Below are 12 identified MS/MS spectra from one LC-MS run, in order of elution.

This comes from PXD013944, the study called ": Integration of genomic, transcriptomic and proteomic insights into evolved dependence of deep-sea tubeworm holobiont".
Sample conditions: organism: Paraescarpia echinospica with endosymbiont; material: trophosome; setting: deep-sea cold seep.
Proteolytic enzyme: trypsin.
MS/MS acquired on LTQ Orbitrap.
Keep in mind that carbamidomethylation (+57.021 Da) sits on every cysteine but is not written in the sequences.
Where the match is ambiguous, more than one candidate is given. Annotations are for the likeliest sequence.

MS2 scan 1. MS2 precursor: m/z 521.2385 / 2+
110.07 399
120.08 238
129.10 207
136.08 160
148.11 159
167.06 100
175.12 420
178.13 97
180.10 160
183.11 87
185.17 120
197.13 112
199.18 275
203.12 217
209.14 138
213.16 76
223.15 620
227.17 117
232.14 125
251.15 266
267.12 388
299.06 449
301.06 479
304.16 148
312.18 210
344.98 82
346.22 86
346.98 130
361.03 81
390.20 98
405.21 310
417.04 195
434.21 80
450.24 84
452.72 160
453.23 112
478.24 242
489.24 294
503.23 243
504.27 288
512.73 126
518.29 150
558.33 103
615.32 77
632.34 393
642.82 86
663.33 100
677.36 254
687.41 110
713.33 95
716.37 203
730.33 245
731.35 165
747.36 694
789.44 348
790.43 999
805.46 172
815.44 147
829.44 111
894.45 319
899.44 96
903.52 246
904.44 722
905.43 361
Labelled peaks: 120.08 Imm-F, 175.12 y1, 267.12 a2, 304.16 y2, 405.21 y3, 489.24 precursor-CH4SO^2, 518.29 y4, 615.32 y5-NH3, 632.34 y5, 730.33 y6-NH3, 747.36 y6, 894.45 y7
Putative peptide: M(+15.99)FDNLTER (99%)
Backbone bonds with an ion: 7 of 7

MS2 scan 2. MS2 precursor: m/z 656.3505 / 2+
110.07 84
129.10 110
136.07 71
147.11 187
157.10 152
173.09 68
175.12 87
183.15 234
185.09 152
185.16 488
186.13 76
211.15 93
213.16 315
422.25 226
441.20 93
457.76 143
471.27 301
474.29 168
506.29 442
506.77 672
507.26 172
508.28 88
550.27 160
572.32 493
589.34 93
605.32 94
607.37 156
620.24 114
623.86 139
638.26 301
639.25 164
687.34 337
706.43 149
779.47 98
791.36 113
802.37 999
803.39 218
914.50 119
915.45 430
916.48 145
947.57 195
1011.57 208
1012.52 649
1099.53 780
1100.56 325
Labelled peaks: 157.10 int SP-CO, 175.12 y1, 185.09 int SP, 185.16 a2, 213.16 b2, 441.20 int PIDD, 471.27 y4, 550.27 y10^2, 572.32 y5, 687.34 y6, 802.37 y7, 915.45 y8, 1012.52 y9, 1099.53 y10
Putative peptide: VISPIDDTPAQR (99%)
Backbone bonds with an ion: 8 of 11

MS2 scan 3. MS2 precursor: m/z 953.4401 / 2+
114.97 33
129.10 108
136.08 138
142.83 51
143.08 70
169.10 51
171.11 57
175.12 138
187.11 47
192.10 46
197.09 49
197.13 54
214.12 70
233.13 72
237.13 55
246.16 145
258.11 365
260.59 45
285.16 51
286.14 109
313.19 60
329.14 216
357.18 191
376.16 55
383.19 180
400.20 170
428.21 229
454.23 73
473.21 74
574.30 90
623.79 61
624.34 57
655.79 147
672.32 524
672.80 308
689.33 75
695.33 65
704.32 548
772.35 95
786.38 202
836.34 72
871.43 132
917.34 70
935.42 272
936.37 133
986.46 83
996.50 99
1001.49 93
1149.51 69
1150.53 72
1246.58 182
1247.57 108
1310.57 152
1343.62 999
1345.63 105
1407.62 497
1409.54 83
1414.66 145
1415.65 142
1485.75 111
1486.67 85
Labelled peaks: 136.08 Imm-Y, 143.08 b2, 175.12 y1, 246.16 y2, 258.11 b3, 357.18 b4, 428.21 b5, 655.79 y11^2, 672.32 y12-CH4SO^2, 689.33 y6, 704.32 y12^2, 772.35 y7-CH4SO, 871.43 y8-CH4SO, 935.42 y8, 986.46 y9-CH4SO, 1149.51 y10-CH4SO, 1310.57 y11, 1343.62 y12-CH4SO, 1407.62 y12, 1414.66 y13-CH4SO
Putative peptide: AADVAAPPYDVM(+15.99)NEAEAR (99%)
Backbone bonds with an ion: 10 of 17

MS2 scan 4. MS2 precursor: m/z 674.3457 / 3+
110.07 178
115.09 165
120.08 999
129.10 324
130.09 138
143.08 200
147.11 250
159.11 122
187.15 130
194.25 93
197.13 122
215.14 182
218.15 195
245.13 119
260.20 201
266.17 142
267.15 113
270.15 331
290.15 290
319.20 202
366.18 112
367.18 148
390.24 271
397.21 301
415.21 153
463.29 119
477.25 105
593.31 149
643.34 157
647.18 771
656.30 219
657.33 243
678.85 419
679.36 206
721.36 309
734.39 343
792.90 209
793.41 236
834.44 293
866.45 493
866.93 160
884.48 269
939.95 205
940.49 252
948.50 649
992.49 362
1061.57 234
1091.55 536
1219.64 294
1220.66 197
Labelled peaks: 110.07 Imm-H, 115.09 a2, 120.08 Imm-F, 129.10 y1-H2O, 130.09 y1-NH3, 143.08 b2, 147.11 y1, 218.15 y2, 290.15 b3, 319.20 y3, 366.18 int VEH, 390.24 y4, 678.85 y12^2, 734.39 y7, 792.90 y14^2, 866.45 y15^2, 992.49 y9, 1091.55 y10, 1219.64 y11
Putative peptide: AAFFVEHKVEEACIATAK (99%)
Backbone bonds with an ion: 12 of 17

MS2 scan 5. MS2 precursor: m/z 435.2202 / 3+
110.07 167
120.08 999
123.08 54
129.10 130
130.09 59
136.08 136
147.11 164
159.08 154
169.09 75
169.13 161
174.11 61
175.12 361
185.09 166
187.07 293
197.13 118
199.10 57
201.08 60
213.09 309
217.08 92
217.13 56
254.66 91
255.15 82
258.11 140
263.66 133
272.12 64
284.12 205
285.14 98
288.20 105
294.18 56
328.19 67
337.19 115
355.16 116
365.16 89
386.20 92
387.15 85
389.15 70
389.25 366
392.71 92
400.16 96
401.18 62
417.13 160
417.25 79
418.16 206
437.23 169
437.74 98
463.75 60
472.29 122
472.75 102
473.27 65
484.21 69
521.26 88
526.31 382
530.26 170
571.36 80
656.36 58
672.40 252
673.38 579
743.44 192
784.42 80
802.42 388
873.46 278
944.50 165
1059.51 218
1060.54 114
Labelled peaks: 110.07 Imm-H, 120.08 Imm-F, 159.08 int DA-CO, 175.12 y1, 185.09 int PD-CO, 187.07 int DA, 213.09 int PD, 217.13 a2, 254.66 y4-H2O^2, 255.15 y4-NH3^2, 258.11 int DAA, 263.66 y4^2, 272.12 int AAE, 284.12 int PDA, 285.14 int FH, 288.20 y2, 328.19 y5-H2O^2, 337.19 y5^2, 355.16 int PDAA, 386.20 y10^3, 387.15 int DAAE, 389.25 y3, 392.71 y6-H2O^2, 437.23 y7^2, 463.75 y8-H2O^2, 472.75 y8^2, 484.21 int PDAAE, 521.26 y9-H2O^2, 526.31 y4, 530.26 y9^2, 656.36 y5-NH3, 673.38 y5, 784.42 y6-H2O, 802.42 y6, 873.46 y7, 944.50 y8, 1059.51 y9
Putative peptide: FPDAAEFHTIR (99%)
Backbone bonds with an ion: 10 of 10

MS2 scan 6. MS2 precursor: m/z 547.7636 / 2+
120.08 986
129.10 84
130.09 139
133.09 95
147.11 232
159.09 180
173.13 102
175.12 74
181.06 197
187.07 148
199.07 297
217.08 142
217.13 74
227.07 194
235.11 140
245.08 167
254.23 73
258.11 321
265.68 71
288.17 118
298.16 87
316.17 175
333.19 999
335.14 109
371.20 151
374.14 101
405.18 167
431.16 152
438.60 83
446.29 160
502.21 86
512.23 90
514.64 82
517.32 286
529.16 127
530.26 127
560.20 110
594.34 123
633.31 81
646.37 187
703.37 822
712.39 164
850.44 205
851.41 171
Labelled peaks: 120.08 Imm-F, 129.10 y1-H2O, 130.09 y1-NH3, 147.11 y1, 159.09 Imm-W, 187.07 int GE, 217.08 a2, 227.07 b2-H2O, 245.08 b2, 258.11 int GEA, 316.17 y2-NH3, 333.19 y2, 374.14 b3-H2O, 405.18 int FGEA, 431.16 b4-H2O, 517.32 y4, 560.20 b5-H2O, 703.37 y6, 850.44 y7
Putative peptide: EDFGEAIWK (98%)
Backbone bonds with an ion: 5 of 8

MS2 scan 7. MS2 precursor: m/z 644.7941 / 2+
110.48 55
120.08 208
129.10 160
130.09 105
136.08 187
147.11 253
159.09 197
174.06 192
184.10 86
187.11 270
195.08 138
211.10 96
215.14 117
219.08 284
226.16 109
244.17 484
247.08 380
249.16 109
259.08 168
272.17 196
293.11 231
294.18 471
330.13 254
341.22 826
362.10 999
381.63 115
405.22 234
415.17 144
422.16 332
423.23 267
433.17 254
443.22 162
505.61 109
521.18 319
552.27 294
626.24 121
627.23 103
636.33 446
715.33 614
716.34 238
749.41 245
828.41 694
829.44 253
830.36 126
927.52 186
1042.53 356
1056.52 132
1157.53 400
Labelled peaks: 120.08 Imm-F, 130.09 y1-NH3, 136.08 Imm-Y, 147.11 y1, 219.08 a2, 247.08 b2, 293.11 int YE, 294.18 y2, 330.13 int DDV, 362.10 b3, 405.22 y3-H2O, 422.16 int YEE, 423.23 y3, 552.27 y4, 715.33 y5, 828.41 y6, 1042.53 y8, 1157.53 y9
Putative peptide: MDDVIYEEFK (99%)
Backbone bonds with an ion: 9 of 9

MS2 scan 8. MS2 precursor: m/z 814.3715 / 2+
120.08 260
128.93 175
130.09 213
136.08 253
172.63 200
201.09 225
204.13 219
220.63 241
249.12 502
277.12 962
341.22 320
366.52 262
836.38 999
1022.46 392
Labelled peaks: 120.08 Imm-F, 130.09 y1-NH3, 136.08 Imm-Y, 204.13 y2, 249.12 a2, 277.12 b2, 836.38 y7, 1022.46 y8
Putative peptide: FEVTEWPQEDYGK (90%)
Backbone bonds with an ion: 4 of 12

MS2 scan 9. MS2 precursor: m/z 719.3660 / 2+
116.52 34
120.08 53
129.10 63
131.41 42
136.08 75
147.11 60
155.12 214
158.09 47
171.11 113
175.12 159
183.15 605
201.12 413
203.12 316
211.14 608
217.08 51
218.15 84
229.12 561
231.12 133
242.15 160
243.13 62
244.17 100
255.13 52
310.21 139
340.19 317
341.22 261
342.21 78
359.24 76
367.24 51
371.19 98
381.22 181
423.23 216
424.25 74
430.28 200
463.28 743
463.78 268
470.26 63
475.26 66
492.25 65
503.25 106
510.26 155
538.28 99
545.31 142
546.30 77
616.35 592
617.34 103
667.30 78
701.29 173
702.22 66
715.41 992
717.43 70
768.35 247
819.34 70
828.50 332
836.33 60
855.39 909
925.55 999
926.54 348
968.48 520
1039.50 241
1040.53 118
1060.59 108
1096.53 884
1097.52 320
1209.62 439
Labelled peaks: 120.08 Imm-F, 158.09 y1-NH3, 175.12 y1, 201.12 a2, 229.12 b2, 242.15 int LGA, 342.21 b3, 381.22 b4-H2O, 423.23 y3, 470.26 b5, 667.30 y5, 768.35 y6, 855.39 y7, 968.48 y8, 1039.50 y9, 1096.53 y10, 1209.62 y11
Putative peptide: VELGALSTEDFTR (99%)
Backbone bonds with an ion: 9 of 12

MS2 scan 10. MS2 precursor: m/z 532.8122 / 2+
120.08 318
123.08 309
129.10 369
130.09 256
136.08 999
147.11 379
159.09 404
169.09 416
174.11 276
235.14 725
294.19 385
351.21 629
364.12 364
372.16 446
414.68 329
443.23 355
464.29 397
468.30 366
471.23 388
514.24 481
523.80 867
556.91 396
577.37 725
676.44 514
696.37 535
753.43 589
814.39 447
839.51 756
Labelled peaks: 120.08 Imm-F, 129.10 y1-H2O, 130.09 y1-NH3, 136.08 Imm-Y, 147.11 y1, 294.19 y2, 351.21 y3, 372.16 b3-NH3, 464.29 y4, 471.23 b4-NH3, 523.80 precursor-H2O^2, 577.37 y5, 676.44 y6, 753.43 b7-H2O, 839.51 y7
Putative peptide: QPYVLLGFK (99%)
Backbone bonds with an ion: 7 of 8

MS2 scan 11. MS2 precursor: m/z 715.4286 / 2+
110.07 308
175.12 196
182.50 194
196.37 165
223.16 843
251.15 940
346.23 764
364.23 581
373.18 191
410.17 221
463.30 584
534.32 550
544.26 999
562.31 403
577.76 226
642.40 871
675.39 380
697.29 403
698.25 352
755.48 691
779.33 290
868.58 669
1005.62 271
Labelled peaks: 110.07 Imm-H, 175.12 y1, 562.31 b5, 642.40 y6, 675.39 b6, 755.48 y7, 868.58 y8, 1005.62 y9
Putative peptide: (-17.03)-QTVLHLIPSGILR (90%)
Backbone bonds with an ion: 5 of 12

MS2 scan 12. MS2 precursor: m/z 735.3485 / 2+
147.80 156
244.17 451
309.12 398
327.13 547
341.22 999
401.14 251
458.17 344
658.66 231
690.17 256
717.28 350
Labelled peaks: 244.17 y2, 309.12 b3-H2O, 327.13 b3, 341.22 y3, 458.17 b4
Putative peptide: (-17.03)-QSQMFDFYVPPK (90%)
Backbone bonds with an ion: 4 of 11